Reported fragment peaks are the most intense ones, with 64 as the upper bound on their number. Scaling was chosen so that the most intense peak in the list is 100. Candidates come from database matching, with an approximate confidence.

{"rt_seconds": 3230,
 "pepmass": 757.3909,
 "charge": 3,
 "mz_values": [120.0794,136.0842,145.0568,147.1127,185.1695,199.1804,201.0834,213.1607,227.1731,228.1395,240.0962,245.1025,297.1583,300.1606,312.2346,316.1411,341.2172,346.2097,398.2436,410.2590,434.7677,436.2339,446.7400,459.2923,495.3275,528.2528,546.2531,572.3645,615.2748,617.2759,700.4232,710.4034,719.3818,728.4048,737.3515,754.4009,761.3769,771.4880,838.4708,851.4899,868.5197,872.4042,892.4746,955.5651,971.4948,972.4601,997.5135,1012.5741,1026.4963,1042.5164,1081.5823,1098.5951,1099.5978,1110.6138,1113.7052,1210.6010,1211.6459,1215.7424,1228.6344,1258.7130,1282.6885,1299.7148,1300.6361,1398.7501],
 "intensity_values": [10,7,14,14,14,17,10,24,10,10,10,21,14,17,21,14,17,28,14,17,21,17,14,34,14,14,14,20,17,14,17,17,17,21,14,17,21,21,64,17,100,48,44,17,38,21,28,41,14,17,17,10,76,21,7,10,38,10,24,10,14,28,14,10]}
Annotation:
147.1127: y1+
185.1695: a2+
199.1804: internal LL-CO
201.0834: internal AE
213.1607: b2+
227.1731: internal LL
297.1583: internal PAQ
300.1606: internal VAE
312.2346: b3+
346.2097: y3+
434.7677: y8++
459.2923: y4+
572.3645: y5+
700.4232: y6+
771.4880: y7+
851.4899: y8-NH3+
868.5197: y8+
872.4042: b8+
955.5651: y9+
971.4948: b9+
1012.5741: y10+
1042.5164: b10+
1081.5823: y11-H2O+
1099.5978: y11+
1210.6010: y12-H2O+
1211.6459: y12-NH3+
1228.6344: y12+
1282.6885: y13-NH3+
1299.7148: y13+
1398.7501: y14+
Ranking:
1) VLVMDEGQVAESGSPAQLLAQK (prob. 99%)
Mods: none
Bonds covered: 15 of 21
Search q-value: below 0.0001
Neutral mass: 2269.151 Da

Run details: The sample was digested using trypsin.